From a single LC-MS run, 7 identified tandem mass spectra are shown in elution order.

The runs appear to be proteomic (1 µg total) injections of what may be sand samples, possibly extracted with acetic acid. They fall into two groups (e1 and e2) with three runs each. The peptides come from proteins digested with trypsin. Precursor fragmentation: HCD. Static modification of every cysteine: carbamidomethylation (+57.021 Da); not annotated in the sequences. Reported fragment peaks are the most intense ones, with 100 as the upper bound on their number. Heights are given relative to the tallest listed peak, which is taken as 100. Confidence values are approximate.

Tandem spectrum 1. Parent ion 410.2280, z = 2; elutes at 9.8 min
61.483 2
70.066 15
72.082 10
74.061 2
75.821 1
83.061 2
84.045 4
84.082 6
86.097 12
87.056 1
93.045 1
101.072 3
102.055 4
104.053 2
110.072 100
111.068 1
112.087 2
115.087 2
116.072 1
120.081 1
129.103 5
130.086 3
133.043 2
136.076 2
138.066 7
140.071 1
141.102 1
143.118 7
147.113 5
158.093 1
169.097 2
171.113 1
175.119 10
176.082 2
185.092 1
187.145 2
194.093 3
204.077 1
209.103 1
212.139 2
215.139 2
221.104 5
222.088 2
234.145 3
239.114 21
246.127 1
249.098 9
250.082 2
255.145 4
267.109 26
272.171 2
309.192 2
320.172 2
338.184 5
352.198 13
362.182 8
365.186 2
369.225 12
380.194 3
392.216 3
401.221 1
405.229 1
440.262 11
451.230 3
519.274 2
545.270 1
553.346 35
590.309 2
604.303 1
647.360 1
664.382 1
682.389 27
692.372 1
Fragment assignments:
y1 +R	175.119
y2 +P	272.171
y3 +P	369.225
y4 +A	440.262
y5 +L	553.346
y6 +E	682.389
b2 +HE	267.109
b3 +L	380.194
b4 +A	451.230
y1-NH3	158.093
y2-NH3	255.145
y6-H2O	664.382
b2-H2O	249.098
b3-H2O	362.182
a2	239.114
a3	352.198
prec-H2O^2+	401.221
internal AP-CO	141.102
internal AP	169.097
immonium P	70.066
immonium E-H2O	84.045
immonium L/I	86.097
immonium E	102.055
immonium H	110.072
immonium R-NH3	112.087
Call: HELAPPR (almost certain)

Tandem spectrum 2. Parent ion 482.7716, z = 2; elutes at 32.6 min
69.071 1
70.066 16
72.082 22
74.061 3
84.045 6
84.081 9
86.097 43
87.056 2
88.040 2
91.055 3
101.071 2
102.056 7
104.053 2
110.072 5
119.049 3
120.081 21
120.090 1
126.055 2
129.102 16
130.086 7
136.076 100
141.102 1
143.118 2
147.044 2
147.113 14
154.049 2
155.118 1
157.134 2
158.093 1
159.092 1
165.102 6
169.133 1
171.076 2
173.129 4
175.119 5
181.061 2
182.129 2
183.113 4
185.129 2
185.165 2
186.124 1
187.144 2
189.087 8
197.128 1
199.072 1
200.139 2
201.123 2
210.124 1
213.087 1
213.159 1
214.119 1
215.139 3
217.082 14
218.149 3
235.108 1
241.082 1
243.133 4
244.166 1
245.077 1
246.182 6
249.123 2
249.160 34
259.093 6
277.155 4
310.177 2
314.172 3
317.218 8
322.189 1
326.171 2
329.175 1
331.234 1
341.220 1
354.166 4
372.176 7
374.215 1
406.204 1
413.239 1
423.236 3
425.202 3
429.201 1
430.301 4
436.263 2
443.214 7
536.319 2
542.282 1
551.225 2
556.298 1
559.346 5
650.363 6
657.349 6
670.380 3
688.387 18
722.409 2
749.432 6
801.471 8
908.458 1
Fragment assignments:
y1 +K	147.113
y2 +V	246.182
y3 +A	317.218
y4 +I	430.301
y5 +E	559.346
y6 +E	688.387
y7 +L	801.471
b2 +YL	277.155
y1-H2O	129.102
y1-NH3	130.086
y6-H2O	670.380
a2	249.160
internal IA-CO	157.134
internal IA	185.129
internal LE-CO	215.139
internal EE-H2O	241.082
internal LE	243.133
internal EE	259.093
internal EIA	314.172
internal LEE-H2O	354.166
internal LEE	372.176
internal EIAV	413.239
internal EEIA	443.214
immonium V	72.082
immonium E-H2O	84.045
immonium K-NH3	84.081
immonium L/I	86.097
immonium E	102.056
immonium Y	136.076
Call: YLEEIAVK (almost certain)

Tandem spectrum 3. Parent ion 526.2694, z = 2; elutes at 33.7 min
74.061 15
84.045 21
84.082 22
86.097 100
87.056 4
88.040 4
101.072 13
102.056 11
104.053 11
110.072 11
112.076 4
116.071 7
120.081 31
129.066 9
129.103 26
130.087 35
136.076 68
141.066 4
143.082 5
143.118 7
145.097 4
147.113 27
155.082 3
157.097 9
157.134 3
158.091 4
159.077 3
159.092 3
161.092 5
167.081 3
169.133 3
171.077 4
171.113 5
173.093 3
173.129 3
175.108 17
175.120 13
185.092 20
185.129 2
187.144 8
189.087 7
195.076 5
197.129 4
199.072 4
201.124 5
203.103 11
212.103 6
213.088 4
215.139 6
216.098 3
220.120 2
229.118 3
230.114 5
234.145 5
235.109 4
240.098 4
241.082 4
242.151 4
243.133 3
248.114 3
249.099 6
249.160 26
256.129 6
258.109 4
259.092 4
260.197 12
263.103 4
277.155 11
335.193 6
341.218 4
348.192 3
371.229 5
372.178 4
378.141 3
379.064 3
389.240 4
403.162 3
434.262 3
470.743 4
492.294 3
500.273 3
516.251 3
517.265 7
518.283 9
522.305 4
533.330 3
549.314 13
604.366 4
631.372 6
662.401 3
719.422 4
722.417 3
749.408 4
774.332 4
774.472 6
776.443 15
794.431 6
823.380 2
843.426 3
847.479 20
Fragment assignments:
y1 +K	147.113
y2 +L	260.197
y3 +E	389.240
y4 +E	518.283
y5 +L	631.372
y6 +Y	794.431
b2 +QE	258.109
y1-H2O	129.103
y1-NH3	130.087
y3-H2O	371.229
y4-H2O	500.273
b2-H2O	240.098
b2-NH3	241.082
b3-H2O	403.162
b4-H2O	516.251
b6-H2O	774.332
a1	101.072
a2	230.114
prec-H2O^2+	517.265
internal LEE	372.178
immonium E-H2O	84.045
immonium K-NH3	84.082
immonium L/I	86.097
immonium E	102.056
immonium Y	136.076
Call: QEYLEELK (almost certain)
Probable second peptide in the scan: TTAGGIGFAVR, 2+, precursor 525.29. Ions: y1 175.120, b2 203.103, y4 492.294, y5 549.314, y6 662.401, y7 719.422, y8 776.443, y9 847.479

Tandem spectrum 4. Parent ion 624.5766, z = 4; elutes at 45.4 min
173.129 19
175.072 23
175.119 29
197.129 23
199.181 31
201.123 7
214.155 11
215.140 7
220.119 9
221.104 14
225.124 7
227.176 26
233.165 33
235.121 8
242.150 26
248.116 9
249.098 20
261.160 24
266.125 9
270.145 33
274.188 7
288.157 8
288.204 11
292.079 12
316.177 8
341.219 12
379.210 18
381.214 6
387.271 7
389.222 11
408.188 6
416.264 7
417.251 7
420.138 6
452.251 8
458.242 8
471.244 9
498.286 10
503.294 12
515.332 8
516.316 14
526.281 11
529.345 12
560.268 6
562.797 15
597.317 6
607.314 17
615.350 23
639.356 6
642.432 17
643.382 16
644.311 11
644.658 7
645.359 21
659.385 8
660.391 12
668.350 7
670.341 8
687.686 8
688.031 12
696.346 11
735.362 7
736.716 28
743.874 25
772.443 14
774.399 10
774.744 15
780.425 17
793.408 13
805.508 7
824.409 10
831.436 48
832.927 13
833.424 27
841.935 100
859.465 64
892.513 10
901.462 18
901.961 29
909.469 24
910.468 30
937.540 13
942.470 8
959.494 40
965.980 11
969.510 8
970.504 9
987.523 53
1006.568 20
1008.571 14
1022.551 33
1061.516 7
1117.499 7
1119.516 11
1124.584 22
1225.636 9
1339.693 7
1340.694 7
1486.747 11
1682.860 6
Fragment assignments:
y1 +R	175.119
y2 +V	274.188
y3 +L	387.271
y4 +Q	515.332
y5 +Q	643.382
y6 +E	772.443
y7 +S	859.465
y8 +Q	987.523
y9 +H	1124.584
y9^2+	562.797
y10 +T	1225.636
y11 +N	1339.693
y11^2+	670.341
y12 +F	1486.747
y12^2+	743.874
y13^2+ +V	793.408
y14 +P	1682.860
y14^2+	841.935
y15^3+ +H	607.314
y17^3+ +LQ	687.686
y18^3+ +F	736.716
b2 +SS	175.072
b3 +L	288.157
b8	910.468
b20^3+	774.399
y8-H2O	969.510
y8-NH3	970.504
y12-NH3^2+	735.362
y14-H2O^2+	832.927
y14-NH3^2+	833.424
y15-H2O^2+	901.462
y15-NH3^2+	901.961
y16-NH3^2+	965.980
b3-H2O	270.145
internal SL-CO	173.129
internal PV	197.129
internal SL	201.123
internal LQ-CO	214.155
internal LF-CO	233.165
internal HP	235.121
internal LQ	242.150
internal LF	261.160
internal QH	266.125
internal QLV	341.219
internal LQH	379.210
internal FLQ	389.222
internal PVFN	458.242
internal FLQH	526.281
internal PVFNTH	696.346
y11 isotope	1340.694
Call: SSLFLQHPVFNTHQSEQQLVR (almost certain)

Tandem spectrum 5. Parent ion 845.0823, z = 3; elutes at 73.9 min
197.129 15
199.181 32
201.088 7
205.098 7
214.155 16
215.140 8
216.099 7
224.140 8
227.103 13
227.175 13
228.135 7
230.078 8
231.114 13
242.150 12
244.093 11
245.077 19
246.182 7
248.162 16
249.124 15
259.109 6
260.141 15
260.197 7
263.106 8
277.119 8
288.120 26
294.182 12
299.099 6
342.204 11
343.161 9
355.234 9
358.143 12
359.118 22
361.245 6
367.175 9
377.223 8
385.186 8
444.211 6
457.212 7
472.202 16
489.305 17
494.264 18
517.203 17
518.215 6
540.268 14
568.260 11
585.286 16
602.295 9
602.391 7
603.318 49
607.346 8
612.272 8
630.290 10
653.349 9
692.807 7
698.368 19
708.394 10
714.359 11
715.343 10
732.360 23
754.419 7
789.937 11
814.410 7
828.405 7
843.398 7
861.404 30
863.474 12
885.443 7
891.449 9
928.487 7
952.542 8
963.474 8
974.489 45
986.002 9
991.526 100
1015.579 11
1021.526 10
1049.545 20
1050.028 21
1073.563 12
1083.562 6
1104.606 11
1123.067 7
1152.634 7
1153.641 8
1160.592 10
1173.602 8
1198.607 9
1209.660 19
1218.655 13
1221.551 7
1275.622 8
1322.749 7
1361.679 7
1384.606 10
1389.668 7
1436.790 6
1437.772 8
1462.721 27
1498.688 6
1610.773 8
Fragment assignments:
y2 +VK	246.182
y3 +M	377.223
y5 +PE	603.318
y6 +E	732.360
y7 +E	861.404
y8 +L	974.489
y9 +V	1073.563
y10 +S	1160.592
y11 +D	1275.622
y12 +N	1389.668
b4	517.203
b5 +I	630.290
b7 +IA	814.410
b8 +A	885.443
y6-H2O	714.359
y6-NH3	715.343
y7-H2O	843.398
b5-H2O	612.272
a2	260.141
a5	602.295
internal NDI	343.161
internal PEM	358.143
internal PEMV	457.212
Call: TWNDIIAAASTNDSVLEEPEMVK (highly likely)
Probable second peptide in the scan: LIDENLPWTIAEFK, 2+, precursor 844.95. Ions: b2 227.175, y2 294.182, b3 342.204, y4 494.264, b5 585.286, y5 607.346, y6 708.394, y8 991.526, y9 1104.606, y10 1218.655, y12 1462.721

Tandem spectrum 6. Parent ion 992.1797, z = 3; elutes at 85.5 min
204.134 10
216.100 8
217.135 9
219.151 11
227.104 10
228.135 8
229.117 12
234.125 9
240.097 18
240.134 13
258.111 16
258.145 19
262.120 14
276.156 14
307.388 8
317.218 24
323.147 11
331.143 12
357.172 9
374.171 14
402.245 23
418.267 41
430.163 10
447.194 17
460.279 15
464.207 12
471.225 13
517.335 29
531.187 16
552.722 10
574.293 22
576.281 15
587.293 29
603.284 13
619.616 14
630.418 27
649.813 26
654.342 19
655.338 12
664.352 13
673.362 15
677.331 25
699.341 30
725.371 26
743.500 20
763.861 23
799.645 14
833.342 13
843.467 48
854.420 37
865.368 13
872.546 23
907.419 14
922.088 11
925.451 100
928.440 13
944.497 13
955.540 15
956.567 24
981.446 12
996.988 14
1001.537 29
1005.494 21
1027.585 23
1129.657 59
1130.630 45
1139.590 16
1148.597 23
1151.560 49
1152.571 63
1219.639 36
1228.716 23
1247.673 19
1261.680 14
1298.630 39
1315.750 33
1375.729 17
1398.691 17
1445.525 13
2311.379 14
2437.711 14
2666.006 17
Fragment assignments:
y4	402.245
y6 +GD	574.293
y7 +V	673.362
y9 +GI	843.467
y11 +AI	1027.585
y13 +GY	1247.673
y15 +GA	1375.729
b8	725.371
Call: GFAHLAAGLTCGLCGLGAGYAIGIVGDAGVR (highly likely)

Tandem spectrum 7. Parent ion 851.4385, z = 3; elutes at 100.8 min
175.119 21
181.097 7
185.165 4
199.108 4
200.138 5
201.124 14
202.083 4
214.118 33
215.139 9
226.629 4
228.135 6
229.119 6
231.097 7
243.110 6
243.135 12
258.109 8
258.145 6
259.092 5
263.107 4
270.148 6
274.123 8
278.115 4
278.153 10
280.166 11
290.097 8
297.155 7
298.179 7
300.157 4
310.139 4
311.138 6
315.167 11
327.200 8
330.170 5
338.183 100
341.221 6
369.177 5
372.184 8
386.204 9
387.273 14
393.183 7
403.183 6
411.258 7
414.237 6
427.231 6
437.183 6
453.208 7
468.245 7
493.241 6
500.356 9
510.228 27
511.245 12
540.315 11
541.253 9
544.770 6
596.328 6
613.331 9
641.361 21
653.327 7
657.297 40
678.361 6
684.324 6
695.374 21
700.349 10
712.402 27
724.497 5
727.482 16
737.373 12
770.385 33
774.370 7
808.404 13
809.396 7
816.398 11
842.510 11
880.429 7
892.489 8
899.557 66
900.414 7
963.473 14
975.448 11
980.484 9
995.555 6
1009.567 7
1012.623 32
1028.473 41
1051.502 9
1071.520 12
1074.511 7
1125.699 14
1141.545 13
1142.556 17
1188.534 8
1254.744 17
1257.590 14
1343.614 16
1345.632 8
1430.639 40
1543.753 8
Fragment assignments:
y1 +R	175.119
y2 +Y	338.183
y3 +D	453.208
y4 +G	510.228
y5 +F	657.297
y6 +L	770.385
y8 +EE	1028.473
y9 +L	1141.545
y11 +SD	1343.614
y12 +S	1430.639
y13 +I	1543.753
b2 +VN	214.118
b3 +I	327.200
b4 +S	414.237
b6 +NL	641.361
b7 +A	712.402
b10 +PTV	1009.567
b5-NH3	511.245
b7-NH3	695.374
b9-H2O	892.489
internal PT-H2O	181.097
internal PT	199.108
internal NI-CO	200.138
internal IS	201.124
internal SN	202.083
internal LE-CO	215.139
internal NI	228.135
internal DL	229.119
internal EE-CO	231.097
internal LE	243.135
internal EE	259.092
internal SSD	290.097
internal NIS-H2O	297.155
internal NIS	315.167
internal SNLA	386.204
internal ISSD	403.183
internal PTVI	411.258
y9 isotope	1142.556
Call: VNISNLAPTVISSDLEELFGDYR (almost certain)